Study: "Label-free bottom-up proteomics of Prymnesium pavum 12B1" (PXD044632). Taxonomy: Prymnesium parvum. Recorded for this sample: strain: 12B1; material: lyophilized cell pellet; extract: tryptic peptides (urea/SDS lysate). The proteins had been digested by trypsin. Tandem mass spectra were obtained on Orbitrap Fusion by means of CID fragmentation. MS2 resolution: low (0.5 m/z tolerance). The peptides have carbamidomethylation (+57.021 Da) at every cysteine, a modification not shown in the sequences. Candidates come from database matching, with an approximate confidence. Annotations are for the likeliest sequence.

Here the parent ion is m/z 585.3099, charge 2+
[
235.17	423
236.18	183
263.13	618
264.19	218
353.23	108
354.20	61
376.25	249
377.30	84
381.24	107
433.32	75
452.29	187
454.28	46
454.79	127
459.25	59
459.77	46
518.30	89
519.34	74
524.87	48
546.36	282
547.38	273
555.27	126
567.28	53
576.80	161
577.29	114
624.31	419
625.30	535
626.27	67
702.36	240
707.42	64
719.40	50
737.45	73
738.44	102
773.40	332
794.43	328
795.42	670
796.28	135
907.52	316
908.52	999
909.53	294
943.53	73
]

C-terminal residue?
Residue: lysine (K).

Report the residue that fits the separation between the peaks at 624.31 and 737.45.
The distance between the peaks is 113.14, which fits the residue mass of leucine or isoleucine (L/I), 113.08.

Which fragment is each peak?
452.29,y4
567.28,y5
624.31,y6
737.45,y7
794.43,y8
907.52,y9
454.28,y9^2+
263.13,b2
376.25,b3
433.32,b4
546.36,b5
719.40,y7-H2O
235.17,a2
577.29,prec-NH3^2+
377.30,b3 isotope

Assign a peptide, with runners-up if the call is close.
VYLGLGDGTFK, 0.99

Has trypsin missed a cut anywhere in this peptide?
No.

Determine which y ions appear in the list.
y4, y5, y6, y7, y8 and y9.

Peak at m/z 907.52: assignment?
The peak at m/z 907.52 belongs to y9, i.e. the last 9 residues (LGLGDGTFK), charge 1+.